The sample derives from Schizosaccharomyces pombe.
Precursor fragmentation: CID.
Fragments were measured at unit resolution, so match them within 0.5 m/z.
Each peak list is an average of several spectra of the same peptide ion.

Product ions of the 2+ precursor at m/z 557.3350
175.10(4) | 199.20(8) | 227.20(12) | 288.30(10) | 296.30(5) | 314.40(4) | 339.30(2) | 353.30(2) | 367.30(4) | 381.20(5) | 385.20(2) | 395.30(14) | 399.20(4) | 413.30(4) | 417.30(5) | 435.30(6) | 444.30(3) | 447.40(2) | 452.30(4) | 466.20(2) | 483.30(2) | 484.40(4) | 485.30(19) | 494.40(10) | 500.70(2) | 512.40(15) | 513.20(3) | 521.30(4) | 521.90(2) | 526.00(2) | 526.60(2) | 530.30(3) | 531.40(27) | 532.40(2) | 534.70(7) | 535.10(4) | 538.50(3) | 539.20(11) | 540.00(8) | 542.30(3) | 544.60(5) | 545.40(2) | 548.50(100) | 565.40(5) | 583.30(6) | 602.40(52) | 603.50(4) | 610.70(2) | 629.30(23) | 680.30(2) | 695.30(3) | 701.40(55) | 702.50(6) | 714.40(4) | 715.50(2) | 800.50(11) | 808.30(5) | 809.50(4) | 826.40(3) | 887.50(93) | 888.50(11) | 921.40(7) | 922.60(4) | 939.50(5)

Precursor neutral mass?
From (m/z − 1.00728) × 2 we get 1112.655 Da.

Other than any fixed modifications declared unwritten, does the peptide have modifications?
Modifications to report: none.

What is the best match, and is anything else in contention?
ILSVVANELR
Estimated confidence: very strong

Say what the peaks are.
175.10  y1
288.30  y2
417.30  y3
531.40  y4
602.40  y5
701.40  y6
800.50  y7
887.50  y8
444.30  y8^2
227.20  b2
413.30  b4
512.40  b5
939.50  b9
296.30  b3-18
395.30  b4-18
494.40  b5-18
565.40  b6-18
199.20  a2
484.40  a5
548.50  precursor-18^2
532.40  y4 iso1
603.50  y5 iso1
702.50  y6 iso1
888.50  y8 iso1